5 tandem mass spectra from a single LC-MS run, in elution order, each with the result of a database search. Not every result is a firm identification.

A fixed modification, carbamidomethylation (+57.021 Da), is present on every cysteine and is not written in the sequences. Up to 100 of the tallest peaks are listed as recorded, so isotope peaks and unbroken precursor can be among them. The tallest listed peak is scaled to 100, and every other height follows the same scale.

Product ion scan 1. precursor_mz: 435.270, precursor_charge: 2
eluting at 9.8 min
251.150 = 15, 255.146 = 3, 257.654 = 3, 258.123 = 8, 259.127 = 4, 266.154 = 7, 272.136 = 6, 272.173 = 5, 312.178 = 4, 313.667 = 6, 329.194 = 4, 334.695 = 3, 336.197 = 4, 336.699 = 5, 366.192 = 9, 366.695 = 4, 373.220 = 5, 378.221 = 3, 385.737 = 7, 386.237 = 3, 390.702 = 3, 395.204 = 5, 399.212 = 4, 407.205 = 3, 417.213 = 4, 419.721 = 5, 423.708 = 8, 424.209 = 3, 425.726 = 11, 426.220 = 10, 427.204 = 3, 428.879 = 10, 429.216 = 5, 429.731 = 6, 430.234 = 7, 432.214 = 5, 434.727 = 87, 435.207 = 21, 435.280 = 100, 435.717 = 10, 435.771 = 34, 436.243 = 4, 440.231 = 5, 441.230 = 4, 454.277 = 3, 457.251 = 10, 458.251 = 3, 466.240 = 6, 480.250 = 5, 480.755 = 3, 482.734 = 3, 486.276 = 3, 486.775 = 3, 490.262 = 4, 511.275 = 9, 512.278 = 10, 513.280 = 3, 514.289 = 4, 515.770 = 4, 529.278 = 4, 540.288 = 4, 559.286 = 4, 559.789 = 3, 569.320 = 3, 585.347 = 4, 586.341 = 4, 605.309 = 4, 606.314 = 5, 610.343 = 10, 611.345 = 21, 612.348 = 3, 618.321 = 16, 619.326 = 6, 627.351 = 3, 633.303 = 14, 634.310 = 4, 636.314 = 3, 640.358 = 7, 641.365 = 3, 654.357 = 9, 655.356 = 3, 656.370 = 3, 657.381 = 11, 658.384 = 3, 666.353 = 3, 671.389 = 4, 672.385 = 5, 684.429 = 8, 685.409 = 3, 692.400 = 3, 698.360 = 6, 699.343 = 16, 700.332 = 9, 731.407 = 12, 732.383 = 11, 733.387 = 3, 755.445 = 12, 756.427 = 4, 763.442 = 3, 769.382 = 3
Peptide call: VLATGRPR
Certainty: low
Close rivals: nothing close
Fragment matches: 255.146 -> y2-NH3+, 272.173 -> y2+, 329.194 -> y6++, 385.737 -> y7++, 386.237 -> y7++ iso1, 569.320 -> y5-NH3+, 586.341 -> y5+, 640.358 -> y6-NH3+, 641.365 -> y6-NH3+ iso1, 657.381 -> y6+, 658.384 -> y6+ iso1
Likely interfering peptide: HLQSVER/2 at m/z 434.74, with 251.150 -> b2+, 466.240 -> b4+, 490.262 -> y4+, 618.321 -> y5+, 731.407 -> y6+

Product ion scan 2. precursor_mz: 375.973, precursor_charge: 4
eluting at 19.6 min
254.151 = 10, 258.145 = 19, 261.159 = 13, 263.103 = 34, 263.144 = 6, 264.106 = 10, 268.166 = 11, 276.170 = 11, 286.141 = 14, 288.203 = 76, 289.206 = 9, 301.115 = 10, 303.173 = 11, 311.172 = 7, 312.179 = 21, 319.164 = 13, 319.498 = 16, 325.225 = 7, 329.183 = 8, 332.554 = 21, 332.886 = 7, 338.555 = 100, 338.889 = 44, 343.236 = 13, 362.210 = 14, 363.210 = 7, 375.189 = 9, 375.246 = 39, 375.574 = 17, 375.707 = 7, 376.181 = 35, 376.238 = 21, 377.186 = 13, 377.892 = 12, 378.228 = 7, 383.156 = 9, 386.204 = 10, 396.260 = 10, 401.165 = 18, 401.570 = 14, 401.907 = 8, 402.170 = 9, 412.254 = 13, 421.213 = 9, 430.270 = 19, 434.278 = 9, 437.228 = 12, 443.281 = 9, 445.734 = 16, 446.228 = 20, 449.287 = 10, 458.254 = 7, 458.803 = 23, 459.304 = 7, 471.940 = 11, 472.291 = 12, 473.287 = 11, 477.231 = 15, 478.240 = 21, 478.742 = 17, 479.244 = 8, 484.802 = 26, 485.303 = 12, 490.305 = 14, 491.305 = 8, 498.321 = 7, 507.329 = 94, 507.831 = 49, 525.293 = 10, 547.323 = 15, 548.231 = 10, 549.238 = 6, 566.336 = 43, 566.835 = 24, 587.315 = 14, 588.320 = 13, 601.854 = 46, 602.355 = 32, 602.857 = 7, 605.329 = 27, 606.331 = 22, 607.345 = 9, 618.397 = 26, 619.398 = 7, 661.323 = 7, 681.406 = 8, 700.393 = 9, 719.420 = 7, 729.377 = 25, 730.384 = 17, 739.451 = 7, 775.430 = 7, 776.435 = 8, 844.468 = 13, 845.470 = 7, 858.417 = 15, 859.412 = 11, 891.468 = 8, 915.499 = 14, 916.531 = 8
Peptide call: ANIAYALKRPDLR
Certainty: high
Close rivals: nothing close
Elemental formula: C67H113N21O18
Fragment matches: 288.203 -> y2+, 289.206 -> y2+ iso1, 377.892 -> y9+++, 378.228 -> y9+++ iso1, 386.204 -> y3-NH3+, 401.570 -> y10+++, 401.907 -> y10+++ iso1, 449.287 -> y7++, 484.802 -> y8++, 485.303 -> y8++ iso1, 566.336 -> y9++, 566.835 -> y9++ iso1, 601.854 -> y10++, 602.355 -> y10++ iso1, 602.857 -> y10++ iso2, 607.345 -> b11++

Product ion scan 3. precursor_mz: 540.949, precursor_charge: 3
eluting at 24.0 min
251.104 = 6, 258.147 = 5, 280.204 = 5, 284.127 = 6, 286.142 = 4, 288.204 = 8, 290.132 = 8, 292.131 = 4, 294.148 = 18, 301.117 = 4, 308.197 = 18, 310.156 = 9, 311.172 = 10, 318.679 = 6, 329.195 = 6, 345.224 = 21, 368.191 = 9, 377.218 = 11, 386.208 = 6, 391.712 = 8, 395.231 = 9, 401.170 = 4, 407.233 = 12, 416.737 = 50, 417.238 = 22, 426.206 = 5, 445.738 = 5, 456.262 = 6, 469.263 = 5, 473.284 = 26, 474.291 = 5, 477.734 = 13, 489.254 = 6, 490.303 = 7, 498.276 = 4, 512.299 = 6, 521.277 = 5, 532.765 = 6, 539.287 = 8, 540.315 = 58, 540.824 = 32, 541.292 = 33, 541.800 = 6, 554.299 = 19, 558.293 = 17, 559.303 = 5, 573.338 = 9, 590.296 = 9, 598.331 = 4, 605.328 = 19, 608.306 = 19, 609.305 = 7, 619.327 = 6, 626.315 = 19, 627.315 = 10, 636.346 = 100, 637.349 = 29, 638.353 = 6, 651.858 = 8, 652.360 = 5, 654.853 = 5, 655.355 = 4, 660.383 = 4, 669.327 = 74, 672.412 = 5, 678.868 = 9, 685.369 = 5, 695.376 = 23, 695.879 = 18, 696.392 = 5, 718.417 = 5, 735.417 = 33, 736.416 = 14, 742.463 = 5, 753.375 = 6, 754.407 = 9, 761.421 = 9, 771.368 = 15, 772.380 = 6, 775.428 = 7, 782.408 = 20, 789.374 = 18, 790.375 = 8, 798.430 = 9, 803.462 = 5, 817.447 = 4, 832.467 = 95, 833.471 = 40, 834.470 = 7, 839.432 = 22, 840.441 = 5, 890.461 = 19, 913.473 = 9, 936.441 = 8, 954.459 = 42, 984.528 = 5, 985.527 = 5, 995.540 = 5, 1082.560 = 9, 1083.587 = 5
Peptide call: SGSPPLSYPVYQGIR
Certainty: high
Close rivals: nothing close
Elemental formula: C74H113N19O22
Fragment matches: 251.104 -> internal SY, 288.204 -> y2+, 292.131 -> internal YQ, 308.197 -> internal PPL, 318.679 -> y5++, 345.224 -> y3+, 395.231 -> internal SPPL, 416.737 -> y7++, 417.238 -> y7++ iso1, 426.206 -> b5+, 456.262 -> y4-NH3+, 473.284 -> y4+, 474.291 -> y4+ iso1, 498.276 -> y8++, 521.277 -> b6-H2O+, 539.287 -> b6+, 558.293 -> internal PPLSY, 598.331 -> y10++, 608.306 -> b7-H2O+, 609.305 -> b7-H2O+ iso1, 619.327 -> y5-NH3+, 626.315 -> b7+, 627.315 -> b7+ iso1, 636.346 -> y5+, 637.349 -> y5+ iso1, 638.353 -> y5+ iso2, 695.376 -> y12++, 695.879 -> y12++ iso1, 735.417 -> y6+, 736.416 -> y6+ iso1, 771.368 -> b8-H2O+, 789.374 -> b8+, 790.375 -> b8+ iso1, 832.467 -> y7+, 833.471 -> y7+ iso1, 834.470 -> y7+ iso2, 995.540 -> y8+, 1082.560 -> y9+
Likely interfering peptide: GANGIDFLM(+15.99)K/2 at m/z 541.27, with 294.148 -> y2+, 407.233 -> y3+, 554.299 -> y4+, 669.327 -> y5+, 782.408 -> y6+, 839.432 -> y7+

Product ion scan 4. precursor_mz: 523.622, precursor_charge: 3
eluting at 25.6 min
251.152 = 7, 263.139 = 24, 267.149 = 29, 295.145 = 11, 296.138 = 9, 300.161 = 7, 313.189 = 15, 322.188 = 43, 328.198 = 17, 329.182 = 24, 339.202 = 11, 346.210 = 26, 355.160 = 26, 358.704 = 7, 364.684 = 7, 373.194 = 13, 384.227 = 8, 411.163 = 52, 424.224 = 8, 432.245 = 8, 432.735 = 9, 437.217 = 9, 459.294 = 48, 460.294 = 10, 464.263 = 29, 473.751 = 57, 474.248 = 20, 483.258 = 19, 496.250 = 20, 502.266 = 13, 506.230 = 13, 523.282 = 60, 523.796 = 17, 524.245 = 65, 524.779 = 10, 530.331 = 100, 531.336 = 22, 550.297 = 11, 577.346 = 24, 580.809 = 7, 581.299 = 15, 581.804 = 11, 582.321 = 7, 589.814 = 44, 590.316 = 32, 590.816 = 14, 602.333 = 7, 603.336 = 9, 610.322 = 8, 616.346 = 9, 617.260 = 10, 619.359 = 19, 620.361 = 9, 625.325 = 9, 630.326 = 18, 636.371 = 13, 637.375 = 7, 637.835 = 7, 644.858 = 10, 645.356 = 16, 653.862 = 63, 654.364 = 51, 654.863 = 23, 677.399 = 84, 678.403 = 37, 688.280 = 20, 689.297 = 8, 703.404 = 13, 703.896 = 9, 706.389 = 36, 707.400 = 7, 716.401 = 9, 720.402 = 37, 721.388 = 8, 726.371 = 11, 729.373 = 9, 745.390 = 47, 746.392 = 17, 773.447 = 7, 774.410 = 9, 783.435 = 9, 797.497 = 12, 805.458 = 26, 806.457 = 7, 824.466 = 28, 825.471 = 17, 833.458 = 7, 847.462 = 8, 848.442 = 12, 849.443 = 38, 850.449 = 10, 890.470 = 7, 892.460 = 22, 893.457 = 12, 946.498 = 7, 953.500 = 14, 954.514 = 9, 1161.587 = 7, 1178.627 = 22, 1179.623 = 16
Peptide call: YVKPQEFFALQAK
Certainty: high
Close rivals: nothing close
Elemental formula: C76H113N17O19
Fragment matches: 263.139 -> b2+, 267.149 -> internal FF-CO, 295.145 -> internal FF, 300.161 -> b5-NH3++, 313.189 -> internal ALQ, 328.198 -> y3-H2O+, 329.182 -> y3-NH3+, 339.202 -> y6++, 346.210 -> y3+, 355.160 -> internal PQE, 364.684 -> b6-NH3++, 373.194 -> b6++, 384.227 -> internal ALQA, 459.294 -> y4+, 460.294 -> y4+ iso1, 483.258 -> internal KPQE, 530.331 -> y5+, 531.336 -> y5+ iso1, 580.809 -> y10-H2O++, 581.299 -> y10-NH3++, 581.804 -> y10-NH3++ iso1, 589.814 -> y10++, 590.316 -> y10++ iso1, 590.816 -> y10++ iso2, 616.346 -> b5+, 644.858 -> y11-H2O++, 645.356 -> y11-NH3++, 653.862 -> y11++, 654.364 -> y11++ iso1, 654.863 -> y11++ iso2, 677.399 -> y6+, 678.403 -> y6+ iso1, 703.404 -> y12++, 745.390 -> b6+, 746.392 -> b6+ iso1, 824.466 -> y7+, 825.471 -> y7+ iso1, 892.460 -> b7+, 893.457 -> b7+ iso1, 1161.587 -> y10-NH3+, 1178.627 -> y10+, 1179.623 -> y10+ iso1
Likely interfering peptide: TPEGLLDFR/2 at m/z 524.28, with 322.188 -> y2+, 437.217 -> y3+, 550.297 -> y4+, 720.402 -> y6+, 726.371 -> b7+, 849.443 -> y7+, 946.498 -> y8+

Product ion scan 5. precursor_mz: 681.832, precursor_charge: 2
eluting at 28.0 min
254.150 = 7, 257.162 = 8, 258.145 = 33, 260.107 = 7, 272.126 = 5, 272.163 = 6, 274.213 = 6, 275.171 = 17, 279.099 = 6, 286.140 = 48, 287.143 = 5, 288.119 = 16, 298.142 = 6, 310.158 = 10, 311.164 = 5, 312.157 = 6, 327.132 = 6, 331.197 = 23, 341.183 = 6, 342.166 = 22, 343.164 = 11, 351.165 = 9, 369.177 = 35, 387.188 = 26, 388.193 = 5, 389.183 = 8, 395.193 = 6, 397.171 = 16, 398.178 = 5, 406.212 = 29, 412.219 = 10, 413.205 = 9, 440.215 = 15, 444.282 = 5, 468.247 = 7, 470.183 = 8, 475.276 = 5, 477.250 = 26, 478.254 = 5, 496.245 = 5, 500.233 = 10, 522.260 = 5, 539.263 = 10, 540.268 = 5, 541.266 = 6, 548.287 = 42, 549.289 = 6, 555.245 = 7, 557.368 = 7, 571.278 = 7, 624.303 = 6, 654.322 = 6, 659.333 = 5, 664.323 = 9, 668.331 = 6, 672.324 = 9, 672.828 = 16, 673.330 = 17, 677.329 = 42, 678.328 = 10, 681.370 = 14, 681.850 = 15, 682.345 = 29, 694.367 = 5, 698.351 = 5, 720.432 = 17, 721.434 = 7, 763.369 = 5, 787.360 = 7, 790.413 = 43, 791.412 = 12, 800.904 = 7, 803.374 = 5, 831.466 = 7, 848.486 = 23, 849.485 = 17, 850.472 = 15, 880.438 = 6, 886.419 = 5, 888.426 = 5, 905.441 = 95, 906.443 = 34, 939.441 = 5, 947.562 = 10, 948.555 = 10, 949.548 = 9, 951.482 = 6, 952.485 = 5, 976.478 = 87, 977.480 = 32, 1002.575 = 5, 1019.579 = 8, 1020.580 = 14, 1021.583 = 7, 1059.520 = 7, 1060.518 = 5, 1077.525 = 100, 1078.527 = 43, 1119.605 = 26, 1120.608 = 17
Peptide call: DGLTADLEAAMQK
Certainty: high
Close rivals: nothing close
Elemental formula: C56H95N15O22S | From protein: Methionine synthase (BHS09_09380, A0AAE6FXW4) | Protein positions: 656-668
Fragment matches: 254.150 -> internal GLT-H2O, 257.162 -> y2-H2O+, 258.145 -> a3+, 260.107 -> internal MQ, 272.126 -> internal EAA, 272.163 -> internal GLT, 275.171 -> y2+, 286.140 -> b3+, 287.143 -> b3+ iso1, 288.119 -> internal TAD, 369.177 -> b4-H2O+, 387.188 -> b4+, 388.193 -> b4+ iso1, 389.183 -> y3-NH3+, 406.212 -> y3+, 440.215 -> b5-H2O+, 477.250 -> y4+, 478.254 -> y4+ iso1, 539.263 -> y10++, 548.287 -> y5+, 549.289 -> y5+ iso1, 555.245 -> b6-H2O+, 668.331 -> b7-H2O+, 672.828 -> p-H2O++, 673.330 -> p-H2O++ iso1, 677.329 -> y6+, 678.328 -> y6+ iso1, 790.413 -> y7+, 791.412 -> y7+ iso1, 886.419 -> b9+, 905.441 -> y8+, 906.443 -> y8+ iso1, 939.441 -> b10-H2O+, 976.478 -> y9+, 977.480 -> y9+ iso1, 1059.520 -> y10-H2O+, 1060.518 -> y10-H2O+ iso1, 1077.525 -> y10+, 1078.527 -> y10+ iso1
Likely interfering peptide: ELGDVQYLLSPK/2 at m/z 681.37, with 331.197 -> y3+, 444.282 -> y4+, 557.368 -> y5+, 720.432 -> y6+, 848.486 -> y7+, 947.562 -> y8+, 1119.605 -> y10+

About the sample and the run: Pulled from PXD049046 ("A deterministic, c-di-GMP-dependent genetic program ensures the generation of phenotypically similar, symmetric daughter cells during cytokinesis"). The sample was sourced from Myxococcus xanthus. Recorded for this sample: material: cells; treatment: biotin 100 µM and cephalexin 35 µg/ml; time: 4 h; medium: 1% CTT liquid medium; extract: streptavidin enrichment of biotinylated proteins, on-bead tryptic digest. The proteins were cleaved with trypsin. Fragmentation by HCD; spectra measured on Orbitrap Exploris 480.